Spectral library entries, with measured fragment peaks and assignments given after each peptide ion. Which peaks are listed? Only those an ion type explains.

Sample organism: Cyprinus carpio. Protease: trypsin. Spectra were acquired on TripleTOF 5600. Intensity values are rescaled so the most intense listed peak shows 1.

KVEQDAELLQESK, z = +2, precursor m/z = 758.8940
211.145[0.194] (b2-NH3+)
234.145[0.204] (y2+)
339.201[0.602] (b3-H2O+)
340.190[0.194] (b3-NH3+)
345.178[0.495] (y3-H2O+)
363.184[0.495] (y3+)
467.264[0.194] (b4-H2O+)
604.333[0.194] (y5+)
717.406[0.387] (y6+)
749.891[0.393] (precursor-H2O++)
750.384[0.591] (precursor-NH3++)
800.383[0.395] (b7+)
917.497[1.000] (y8+)
1026.541[0.990] (b9+)
1032.501[0.398] (y9+)
1143.565[0.484] (y10-NH3+)
1160.589[0.495] (y10+)
1271.633[0.290] (y11-H2O+)
1283.629[0.194] (b11+)
1370.692[0.204] (b12+)
1371.653[0.194] (y12-NH3+)
1388.682[0.581] (y12+)
Est. probability: 99%

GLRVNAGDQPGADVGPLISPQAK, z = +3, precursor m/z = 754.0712
157.096[0.044] (internal VG)
218.147[0.066] (y2+)
226.118[0.205] (internal QP)
329.182[0.114] (y3-NH3+)
341.144[0.584] (internal DQP)
384.188[0.112] (internal SPQA)
427.266[0.090] (y8++)
443.266[0.312] (y4+)
530.291[0.636] (y5+)
643.378[0.352] (y6+)
667.327[0.067] (b14-NH3++)
783.400[0.336] (b8+)
853.525[0.383] (y8+)
893.463[0.134] (b9-H2O+)
910.530[0.454] (y9+)
911.472[1.000] (b9+)
1009.622[0.068] (y10+)
1048.553[0.066] (b22-H2O++)
1065.531[0.068] (b11+)
1124.646[0.155] (y11+)
1251.613[0.355] (b13+)
1407.683[0.066] (b15+)
Est. probability: 99%